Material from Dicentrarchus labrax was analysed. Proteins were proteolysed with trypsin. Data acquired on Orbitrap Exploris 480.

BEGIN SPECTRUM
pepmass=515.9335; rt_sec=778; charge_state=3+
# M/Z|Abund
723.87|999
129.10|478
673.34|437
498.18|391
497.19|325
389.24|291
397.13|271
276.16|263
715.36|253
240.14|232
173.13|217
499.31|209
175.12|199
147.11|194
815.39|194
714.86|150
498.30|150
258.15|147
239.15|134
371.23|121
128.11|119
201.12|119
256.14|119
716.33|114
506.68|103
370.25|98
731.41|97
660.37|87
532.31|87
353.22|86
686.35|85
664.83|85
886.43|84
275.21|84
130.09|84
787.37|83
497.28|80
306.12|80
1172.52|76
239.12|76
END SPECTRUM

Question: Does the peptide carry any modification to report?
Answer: No, there is none to report.

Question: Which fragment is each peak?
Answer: y(1) = 147.11; y(2) = 275.21; y(4) = 532.31; y(5) = 660.37; y(11)++ = 673.34; y(12)++ = 723.87; b(2) = 201.12; b(6) = 686.35; b(7) = 815.39; b(8) = 886.43; y(1)-H2O = 129.10; y(1)-NH3 = 130.09; y(4)-NH3++ = 258.15; y(12)-H2O++ = 714.86; y(12)-NH3++ = 715.36; a(2) = 173.13

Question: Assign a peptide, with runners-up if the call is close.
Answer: VTAREEEAQEQKK (almost certain)

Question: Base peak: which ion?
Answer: At m/z 723.87 the ion is y(12)++, which denotes the last 12 residues (TAREEEAQEQKK), charge 2+.

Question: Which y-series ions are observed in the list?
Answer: y1, y2, y4, y5, y11 and y12.

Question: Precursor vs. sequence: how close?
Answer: The theoretical value, m/z 515.9338, yields a relative error of -0.5 ppm.

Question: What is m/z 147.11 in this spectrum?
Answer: What appears at m/z 147.11 is y(1), namely the last residue (K), charge 1+.